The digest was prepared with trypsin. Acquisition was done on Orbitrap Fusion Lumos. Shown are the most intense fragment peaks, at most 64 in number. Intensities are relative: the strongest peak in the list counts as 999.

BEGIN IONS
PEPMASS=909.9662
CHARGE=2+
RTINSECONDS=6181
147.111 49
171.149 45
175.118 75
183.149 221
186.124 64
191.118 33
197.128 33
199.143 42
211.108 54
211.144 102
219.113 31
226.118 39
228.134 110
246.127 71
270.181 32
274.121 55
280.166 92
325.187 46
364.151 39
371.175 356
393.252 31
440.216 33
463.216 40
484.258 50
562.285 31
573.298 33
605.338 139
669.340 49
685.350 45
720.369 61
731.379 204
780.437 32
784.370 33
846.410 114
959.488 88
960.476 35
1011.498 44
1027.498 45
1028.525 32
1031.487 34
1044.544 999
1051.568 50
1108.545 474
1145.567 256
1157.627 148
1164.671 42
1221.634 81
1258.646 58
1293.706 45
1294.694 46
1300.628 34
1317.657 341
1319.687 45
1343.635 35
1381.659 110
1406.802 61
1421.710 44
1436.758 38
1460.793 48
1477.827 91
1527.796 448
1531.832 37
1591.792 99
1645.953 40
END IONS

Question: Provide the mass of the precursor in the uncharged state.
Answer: Take the m/z, subtract 1.00728, multiply what remains by 2, and you get 1817.918 Da.

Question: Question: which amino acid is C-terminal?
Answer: Arginine, written R.

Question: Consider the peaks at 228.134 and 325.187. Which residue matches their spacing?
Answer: The step is 97.053; proline (P) has residue mass 97.053 and matches it.

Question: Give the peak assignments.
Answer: 175.118 y1 | 669.340 y5 | 784.370 y6 | 1011.498 y8 | 1108.545 y9 | 1221.634 y10 | 1381.659 y11 | 1591.792 y13 | 228.134 b2 | 325.187 b3 | 605.338 y5-CH4SO | 720.369 y6-CH4SO | 440.216 y7-H2O²⁺ | 1044.544 y9-CH4SO | 1157.627 y10-CH4SO | 1317.657 y11-CH4SO | 1527.796 y13-CH4SO | 211.108 b2-NH3

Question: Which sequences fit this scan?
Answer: VQPIC(cam)LPNIDISM(ox)FR (0.99)

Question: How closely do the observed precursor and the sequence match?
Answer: The m/z should be 909.9657 in theory, so the error is +0.6 ppm.

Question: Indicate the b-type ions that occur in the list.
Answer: b2 and b3.